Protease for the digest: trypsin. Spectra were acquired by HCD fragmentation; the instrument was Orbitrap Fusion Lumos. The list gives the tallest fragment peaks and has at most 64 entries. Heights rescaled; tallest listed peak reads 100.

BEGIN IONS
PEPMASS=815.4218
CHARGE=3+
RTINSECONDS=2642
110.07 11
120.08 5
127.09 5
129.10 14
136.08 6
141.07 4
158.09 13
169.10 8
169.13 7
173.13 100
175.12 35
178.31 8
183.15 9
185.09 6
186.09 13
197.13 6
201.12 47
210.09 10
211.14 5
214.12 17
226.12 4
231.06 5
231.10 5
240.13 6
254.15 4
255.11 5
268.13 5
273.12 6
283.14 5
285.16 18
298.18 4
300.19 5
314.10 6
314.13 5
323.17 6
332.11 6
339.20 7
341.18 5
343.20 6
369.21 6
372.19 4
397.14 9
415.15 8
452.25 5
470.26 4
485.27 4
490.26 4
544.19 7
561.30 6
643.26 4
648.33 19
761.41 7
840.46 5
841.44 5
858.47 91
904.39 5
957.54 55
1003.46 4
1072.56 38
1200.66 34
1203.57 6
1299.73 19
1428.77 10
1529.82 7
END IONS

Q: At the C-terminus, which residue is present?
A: R (arginine).

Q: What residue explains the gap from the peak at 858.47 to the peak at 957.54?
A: gap=99.07; residue=valine (V); residue mass=99.07

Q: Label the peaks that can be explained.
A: 175.12 (y1 +R) | 490.26 (y4 +TVD) | 561.30 (y5 +A) | 648.33 (y6 +S) | 761.41 (y7 +I) | 858.47 (y8 +P) | 957.54 (y9 +V) | 1072.56 (y10 +D) | 1200.66 (y11 +K) | 1299.73 (y12 +V) | 1428.77 (y13 +E) | 1529.82 (y14 +T) | 201.12 (b2 +SL) | 300.19 (b3 +V) | 485.27 (b5 +NA) | 158.09 (y1-NH3) | 273.12 (y2-NH3) | 372.19 (y3-NH3) | 840.46 (y8-H2O) | 841.44 (y8-NH3) | 173.13 (a2) | 169.13 (internal-VP-CO) | 183.15 (internal-PI-CO) | 186.09 (internal-NA) | 197.13 (internal-VP) | 211.14 (internal-PI) | 214.12 (internal-VN) | 231.06 (internal-DD) | 231.10 (internal-TE) | 285.16 (internal-VNA) | 298.18 (internal-PIS) | 314.10 (internal-DDT-H2O) | 332.11 (internal-DDT) | 343.20 (internal-VKD) | 369.21 (internal-PISA) | 470.26 (internal-PISAT)

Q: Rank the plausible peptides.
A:
  SLVNAVDDTTEVKDVPISATVDR 99%

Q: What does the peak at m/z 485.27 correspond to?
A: Ion b5 is the peak at m/z 485.27: the first 5 residues (SLVNA), charge 1+.

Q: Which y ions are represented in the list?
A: y1, y4, y5, y6, y7, y8, y9, y10, y11, y12, y13 and y14.

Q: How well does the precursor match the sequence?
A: Error in ppm: -0.3 (calculated m/z 815.4220).

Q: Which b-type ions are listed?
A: b2, b3 and b5.